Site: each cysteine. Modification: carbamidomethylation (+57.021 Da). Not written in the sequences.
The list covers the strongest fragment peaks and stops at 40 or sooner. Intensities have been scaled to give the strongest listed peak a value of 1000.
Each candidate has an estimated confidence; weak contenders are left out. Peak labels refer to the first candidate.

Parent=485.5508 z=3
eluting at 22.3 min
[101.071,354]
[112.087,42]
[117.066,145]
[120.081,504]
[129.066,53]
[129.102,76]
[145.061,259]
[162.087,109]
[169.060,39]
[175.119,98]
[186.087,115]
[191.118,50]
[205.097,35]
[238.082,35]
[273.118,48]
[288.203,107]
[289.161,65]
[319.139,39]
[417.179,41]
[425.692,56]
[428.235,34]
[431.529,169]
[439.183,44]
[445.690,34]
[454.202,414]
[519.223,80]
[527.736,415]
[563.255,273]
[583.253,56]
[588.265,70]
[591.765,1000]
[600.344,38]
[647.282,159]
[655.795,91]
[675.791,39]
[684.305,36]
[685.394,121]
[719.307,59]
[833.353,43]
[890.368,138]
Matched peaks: {"y1 +R": 175.119, "y3 +GG": 289.161, "y7²⁺": 425.692, "y8²⁺ +G": 454.202, "y9²⁺ +F": 527.736, "y10²⁺ +A": 563.255, "y11²⁺ +G": 591.765, "y12²⁺ +Q": 655.795, "y13²⁺ +G": 684.305, "b2 +SG": 145.061, "b3 +Q": 273.118, "b8": 719.307, "y4-NH3": 428.235, "y5-NH3": 588.265, "y7-NH3": 833.353, "y7-NH3²⁺": 417.179, "y8-NH3": 890.368, "y8-NH3²⁺": 445.690, "y9-NH3²⁺": 519.223, "y11-NH3²⁺": 583.253, "y12-NH3²⁺": 647.282, "y13-NH3²⁺": 675.791, "a2": 117.066, "int(GA)": 129.066, "int(GQ)": 186.087, "int(FG)": 205.097, "int(FGN)": 319.139, "Imm-Q": 101.071, "Imm-R-NH3": 112.087, "Imm-F": 120.081}
Peptide matches:
- SGQGAFGNMCRGGR, probability 0.99
Modifications: only the fixed ones | Molecular formula: C56H91N23O19S2 | Calculated mass: 1453.6303 Da | Explained intensity: 86% | Source protein: Large ribosomal subunit protein uL4 (RPL4, P36578) | Residues: 87-100 | Observed mass: 1453.631 Da

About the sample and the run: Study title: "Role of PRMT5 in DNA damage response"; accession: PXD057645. Taxon: Homo sapiens. Conditions of this sample: treatment: untreated. Digested with trypsin. Acquisition: HCD on Orbitrap Exploris 240.